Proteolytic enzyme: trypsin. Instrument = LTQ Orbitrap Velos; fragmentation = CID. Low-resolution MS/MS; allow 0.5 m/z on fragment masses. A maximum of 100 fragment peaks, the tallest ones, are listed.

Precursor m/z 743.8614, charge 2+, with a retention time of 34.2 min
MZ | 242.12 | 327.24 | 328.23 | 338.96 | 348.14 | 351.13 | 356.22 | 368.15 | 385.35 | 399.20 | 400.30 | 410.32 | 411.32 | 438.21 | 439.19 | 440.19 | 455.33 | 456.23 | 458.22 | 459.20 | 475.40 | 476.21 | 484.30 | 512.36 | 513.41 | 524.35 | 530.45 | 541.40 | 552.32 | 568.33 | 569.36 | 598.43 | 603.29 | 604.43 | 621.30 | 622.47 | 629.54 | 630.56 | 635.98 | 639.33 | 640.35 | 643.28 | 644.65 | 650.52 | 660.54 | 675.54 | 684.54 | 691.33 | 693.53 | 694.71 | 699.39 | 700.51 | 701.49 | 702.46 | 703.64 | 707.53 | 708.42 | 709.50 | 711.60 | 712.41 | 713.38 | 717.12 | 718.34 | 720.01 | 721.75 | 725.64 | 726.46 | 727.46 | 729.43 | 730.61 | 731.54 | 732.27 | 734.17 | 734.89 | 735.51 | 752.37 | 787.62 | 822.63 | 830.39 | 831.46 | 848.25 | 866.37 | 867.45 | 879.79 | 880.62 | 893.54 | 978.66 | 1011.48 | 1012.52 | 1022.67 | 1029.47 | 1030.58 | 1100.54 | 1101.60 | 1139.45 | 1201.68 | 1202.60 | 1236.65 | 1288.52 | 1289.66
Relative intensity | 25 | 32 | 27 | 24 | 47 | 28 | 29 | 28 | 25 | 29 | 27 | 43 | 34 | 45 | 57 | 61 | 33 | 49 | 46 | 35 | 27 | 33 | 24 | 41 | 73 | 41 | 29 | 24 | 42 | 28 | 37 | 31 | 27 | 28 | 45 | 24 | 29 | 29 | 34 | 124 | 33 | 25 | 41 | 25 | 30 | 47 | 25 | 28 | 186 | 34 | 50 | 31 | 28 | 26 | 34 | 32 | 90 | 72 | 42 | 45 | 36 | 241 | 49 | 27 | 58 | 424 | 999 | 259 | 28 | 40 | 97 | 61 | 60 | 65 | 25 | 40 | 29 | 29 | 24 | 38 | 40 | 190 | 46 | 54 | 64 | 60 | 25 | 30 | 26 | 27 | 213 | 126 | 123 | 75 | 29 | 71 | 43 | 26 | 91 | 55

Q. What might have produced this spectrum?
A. TPSTAYNLYQSNK 0.99

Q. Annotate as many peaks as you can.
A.
- 348.14: y3
- 440.19: b5-H2O
- 476.21: y4
- 603.29: b6-H2O
- 639.33: y5
- 640.35: y5 iso1
- 693.53: y12++
- 752.37: y6
- 830.39: b8-H2O
- 831.46: b8-NH3
- 866.37: y7
- 867.45: y7 iso1
- 1029.47: y8
- 1030.58: y8 iso1
- 1100.54: y9
- 1101.60: y9 iso1
- 1139.45: b10
- 1288.52: y11
- 1289.66: y11 iso1

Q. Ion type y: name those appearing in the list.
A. y3, y4, y5, y6, y7, y8, y9, y11 and y12.

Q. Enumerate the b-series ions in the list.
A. b10.

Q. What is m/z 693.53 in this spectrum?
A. At m/z 693.53 the ion is y12++, which denotes the last 12 residues (PSTAYNLYQSNK), charge 2+.